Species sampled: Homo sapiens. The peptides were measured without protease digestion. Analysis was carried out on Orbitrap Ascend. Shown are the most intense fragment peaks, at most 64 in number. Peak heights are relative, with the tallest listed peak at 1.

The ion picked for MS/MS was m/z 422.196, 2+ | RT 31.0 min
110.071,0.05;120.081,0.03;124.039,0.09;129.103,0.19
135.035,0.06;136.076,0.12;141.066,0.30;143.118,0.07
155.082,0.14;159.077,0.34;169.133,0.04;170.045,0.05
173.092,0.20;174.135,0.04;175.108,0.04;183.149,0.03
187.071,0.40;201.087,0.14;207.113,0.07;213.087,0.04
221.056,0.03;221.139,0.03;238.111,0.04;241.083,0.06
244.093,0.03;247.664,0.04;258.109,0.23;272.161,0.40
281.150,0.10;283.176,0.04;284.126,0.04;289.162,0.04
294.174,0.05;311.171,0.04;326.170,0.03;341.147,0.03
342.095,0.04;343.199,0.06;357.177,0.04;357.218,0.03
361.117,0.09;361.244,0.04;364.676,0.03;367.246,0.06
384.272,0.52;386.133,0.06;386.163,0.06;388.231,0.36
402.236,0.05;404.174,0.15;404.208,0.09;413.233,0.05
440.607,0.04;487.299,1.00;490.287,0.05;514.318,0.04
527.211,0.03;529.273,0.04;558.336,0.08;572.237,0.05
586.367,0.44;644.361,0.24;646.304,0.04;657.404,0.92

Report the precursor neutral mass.
842.377 Da [(m/z − 1.00728) × 2].

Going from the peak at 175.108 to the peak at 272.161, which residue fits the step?
The residue matching the gap of 97.053 is proline (P), residue mass 97.053.

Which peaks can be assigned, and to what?
y2 +GV	175.108
y3 +P	272.161
y4 +A	343.199
b2 +GE	187.071
b3 +A	258.109
b6 +DQA	572.237
a2	159.077

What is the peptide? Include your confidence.
#1 GEADQAPGV (firm, 99%)

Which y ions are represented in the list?
y2, y3 and y4.

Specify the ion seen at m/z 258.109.
m/z 258.109 is b3: the first 3 residues (GEA), charge 1+.

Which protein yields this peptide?
DnaJ homolog subfamily A member 2 (DNAJA2, O60884), residues 235 to 243.